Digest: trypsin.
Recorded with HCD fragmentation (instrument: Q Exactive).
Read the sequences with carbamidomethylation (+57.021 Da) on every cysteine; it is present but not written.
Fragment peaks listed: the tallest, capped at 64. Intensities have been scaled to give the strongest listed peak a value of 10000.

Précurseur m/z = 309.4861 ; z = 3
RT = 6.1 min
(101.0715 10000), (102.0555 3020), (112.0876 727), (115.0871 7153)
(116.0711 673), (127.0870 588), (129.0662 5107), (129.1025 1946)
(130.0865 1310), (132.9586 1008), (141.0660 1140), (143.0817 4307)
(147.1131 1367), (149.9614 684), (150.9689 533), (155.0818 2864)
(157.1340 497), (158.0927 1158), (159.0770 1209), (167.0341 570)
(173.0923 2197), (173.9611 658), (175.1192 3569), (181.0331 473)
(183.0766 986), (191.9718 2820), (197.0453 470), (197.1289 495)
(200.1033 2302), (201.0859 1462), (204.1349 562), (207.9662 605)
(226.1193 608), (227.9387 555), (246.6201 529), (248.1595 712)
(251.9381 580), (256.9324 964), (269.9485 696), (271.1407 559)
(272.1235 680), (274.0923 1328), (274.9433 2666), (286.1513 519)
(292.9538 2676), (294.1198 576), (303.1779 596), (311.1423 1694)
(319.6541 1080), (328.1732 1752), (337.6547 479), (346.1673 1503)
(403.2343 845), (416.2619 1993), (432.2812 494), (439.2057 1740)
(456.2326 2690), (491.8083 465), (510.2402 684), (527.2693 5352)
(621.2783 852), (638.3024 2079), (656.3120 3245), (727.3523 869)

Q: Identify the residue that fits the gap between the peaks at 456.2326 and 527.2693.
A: Between the peaks lies a gap of 71.0367, matching alanine (A), for which the residue mass is 71.0371.

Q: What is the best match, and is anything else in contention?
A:
1. GAAAEAQH[Oxidation]R (confidence 0.90)

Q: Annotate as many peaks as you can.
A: a2 at 101.07 | imm(E) at 102.06 | imm(R-17) at 112.09 | AA-28 internal at 115.09 | b2 at 129.07 | AA internal at 143.08 | y1-17 at 158.09 | AE-28 internal at 173.09 | y1 at 175.12 | AE-18 internal at 183.08 | b3 at 200.10 | AE internal at 201.09 | b4 at 271.14 | AAE internal at 272.12 | y5-18^2+ at 319.65 | y2 at 328.17 | y3-17 at 439.21 | y3 at 456.23 | y4-17 at 510.24 | y4 at 527.27 | y5-18 at 638.30 | y5 at 656.31 | y6 at 727.35

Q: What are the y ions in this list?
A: y1, y2, y3, y4, y5 and y6.